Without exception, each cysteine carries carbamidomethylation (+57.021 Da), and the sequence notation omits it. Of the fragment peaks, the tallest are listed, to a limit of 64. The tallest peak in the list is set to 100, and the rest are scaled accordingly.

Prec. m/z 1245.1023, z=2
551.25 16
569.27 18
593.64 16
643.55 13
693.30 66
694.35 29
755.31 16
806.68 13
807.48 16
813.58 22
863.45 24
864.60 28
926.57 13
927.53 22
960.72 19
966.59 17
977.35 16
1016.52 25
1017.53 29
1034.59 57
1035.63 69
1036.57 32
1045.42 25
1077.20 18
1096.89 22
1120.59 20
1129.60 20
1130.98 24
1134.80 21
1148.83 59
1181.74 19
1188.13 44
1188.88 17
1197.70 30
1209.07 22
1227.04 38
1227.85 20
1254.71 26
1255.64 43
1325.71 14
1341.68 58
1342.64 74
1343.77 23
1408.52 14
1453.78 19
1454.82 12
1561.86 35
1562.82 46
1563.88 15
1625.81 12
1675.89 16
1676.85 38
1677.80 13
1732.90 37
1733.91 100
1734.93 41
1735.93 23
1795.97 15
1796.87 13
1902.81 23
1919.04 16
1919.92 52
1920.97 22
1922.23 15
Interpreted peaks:
m/z 693.30: y6
m/z 863.45: y8
m/z 1034.59: y10
m/z 1197.70: y11
m/z 1254.71: y12
m/z 1341.68: y13
m/z 1561.86: y15
m/z 1676.85: y16
m/z 1733.91: y17
m/z 1919.92: y18
m/z 960.72: y18^2
m/z 1188.13: y23^2
m/z 569.27: b6
m/z 927.53: b9
m/z 1625.81: b16
m/z 1795.97: b18
m/z 966.59: b10-18
m/z 1129.60: b11-18
m/z 694.35: y6 M+1
m/z 1677.80: y16 M+1
m/z 1734.93: y17 M+1
m/z 1796.87: b18 M+1
m/z 1920.97: y18 M+1
Possible peptides:
1. IPSASIWGN(deam)GYSGYGNGITNTTTR selected as M+1, likely
2. IPSASIWGNGYSGYGN(deam)GITNTTTR selected as M+1, unlikely
Protein: SWI/SNF chromatin-remodeling complex subunit SNF5 (SNF5, P18480)
Organism: Saccharomyces cerevisiae

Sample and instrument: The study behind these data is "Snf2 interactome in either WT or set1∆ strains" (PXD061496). organism=Saccharomyces cerevisiae. Conditions of this sample: material: Snf2-GFP affinity purification; extract: GFP nanobody pull-down, in-gel trypsin digest. The peptides come from proteins digested with trypsin. The measurements were made on Orbitrap Fusion. Low-resolution MS/MS; allow 0.5 m/z on fragment masses.